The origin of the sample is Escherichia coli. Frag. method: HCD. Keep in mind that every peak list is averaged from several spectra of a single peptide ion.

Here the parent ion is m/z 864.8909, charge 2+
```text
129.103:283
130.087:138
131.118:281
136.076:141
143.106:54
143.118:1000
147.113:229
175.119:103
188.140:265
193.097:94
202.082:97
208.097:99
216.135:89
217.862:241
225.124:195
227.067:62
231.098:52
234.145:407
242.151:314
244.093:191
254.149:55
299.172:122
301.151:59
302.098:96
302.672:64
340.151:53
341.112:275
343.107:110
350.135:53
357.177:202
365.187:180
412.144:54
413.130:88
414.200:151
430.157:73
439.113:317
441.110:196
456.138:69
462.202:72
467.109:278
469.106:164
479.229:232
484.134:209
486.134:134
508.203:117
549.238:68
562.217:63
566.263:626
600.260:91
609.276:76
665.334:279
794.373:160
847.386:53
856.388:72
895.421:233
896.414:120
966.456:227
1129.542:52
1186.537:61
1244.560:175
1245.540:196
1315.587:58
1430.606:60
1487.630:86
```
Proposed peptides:
#1 IQDADY[Carbamidomethyl]ATEVSNMSK	confident
Backbone bonds with an ion: 12 of 14
Organism: Escherichia coli
Residues the ladder does not order: I1-Q2, A4-D5
Interpreted peaks:
```text
129.103:283 [y1-H2O]
130.087:138 [y1-NH3]
131.118:281 [unknown]
136.076:141 [imm(Y)]
143.106:54 [unknown]
143.118:1000 [unknown]
147.113:229 [y1]
175.119:103 [unknown]
188.140:265 [unknown]
193.097:94 [unknown]
202.082:97 [unknown]
208.097:99 [unknown]
216.135:89 [y2-H2O]
217.862:241 [unknown]
225.124:195 [b2-NH3]
227.067:62 [unknown]
231.098:52 [unknown]
234.145:407 [y2]
242.151:314 [b2]
244.093:191 [unknown]
254.149:55 [unknown]
299.172:122 [unknown]
301.151:59 [int. VSN]
302.098:96 [int. DAD]
302.672:64 [unknown]
340.151:53 [b3-NH3]
341.112:275 [unknown]
343.107:110 [unknown]
350.135:53 [unknown]
357.177:202 [b3]
365.187:180 [y3]
412.144:54 [unknown]
413.130:88 [unknown]
414.200:151 [unknown]
430.157:73 [int. QDAD]
439.113:317 [unknown]
441.110:196 [unknown]
456.138:69 [unknown]
462.202:72 [y4-NH3]
467.109:278 [unknown]
469.106:164 [unknown]
479.229:232 [y4]
484.134:209 [unknown]
486.134:134 [unknown]
508.203:117 [int. DY[Carbamidomethyl]AT]
549.238:68 [y5-NH3]
562.217:63 [unknown]
566.263:626 [y5]
600.260:91 [unknown]
609.276:76 [unknown]
665.334:279 [y6]
794.373:160 [y7]
847.386:53 [unknown]
856.388:72 [parent-NH3++]
895.421:233 [y8]
896.414:120 [y8 iso1]
966.456:227 [y9]
1129.542:52 [unknown]
1186.537:61 [y10]
1244.560:175 [unknown]
1245.540:196 [unknown]
1315.587:58 [unknown]
1430.606:60 [unknown]
1487.630:86 [y13]
```